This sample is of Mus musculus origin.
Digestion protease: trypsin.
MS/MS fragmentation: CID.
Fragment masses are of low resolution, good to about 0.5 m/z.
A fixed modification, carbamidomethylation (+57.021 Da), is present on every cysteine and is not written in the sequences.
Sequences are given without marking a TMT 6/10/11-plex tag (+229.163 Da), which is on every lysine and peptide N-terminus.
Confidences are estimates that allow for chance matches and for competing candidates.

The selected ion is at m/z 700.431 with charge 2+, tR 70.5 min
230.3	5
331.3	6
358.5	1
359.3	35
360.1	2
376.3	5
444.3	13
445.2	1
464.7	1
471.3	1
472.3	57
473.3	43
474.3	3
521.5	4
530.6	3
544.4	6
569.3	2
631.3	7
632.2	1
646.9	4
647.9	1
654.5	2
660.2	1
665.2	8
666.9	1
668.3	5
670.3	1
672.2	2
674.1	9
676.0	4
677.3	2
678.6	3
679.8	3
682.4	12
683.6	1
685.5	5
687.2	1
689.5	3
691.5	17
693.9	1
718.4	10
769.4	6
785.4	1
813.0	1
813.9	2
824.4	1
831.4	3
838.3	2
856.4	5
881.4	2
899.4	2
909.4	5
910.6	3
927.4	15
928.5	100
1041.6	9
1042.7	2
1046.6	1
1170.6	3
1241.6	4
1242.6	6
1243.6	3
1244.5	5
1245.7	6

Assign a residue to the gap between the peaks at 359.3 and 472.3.
Delta = 113.0; match: leucine or isoleucine (L/I) (residue mass 113.1).

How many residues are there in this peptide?
Residues: 9.

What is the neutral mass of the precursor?
The expression (m/z − 1.00728) × 2 evaluates to 1398.847 Da.

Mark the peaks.
376.3  y1
544.4  y3
631.3  y4
718.4  y5
831.4  y6
928.5  y7
1041.6  y8
521.5  y8 2+
359.3  b1
472.3  b2
682.4  b4
769.4  b5
856.4  b6
927.4  b7
909.4  b7-H2O
331.3  a1
444.3  a2
691.5  p-H2O 2+
360.1  b1 isotope
632.2  y4 isotope
683.6  b4 isotope
1042.7  y8 isotope

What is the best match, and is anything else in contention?
EIPLSSAPK
ID confidence: 99%
Other possibilities: -

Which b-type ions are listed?
b1, b2, b4, b5, b6 and b7.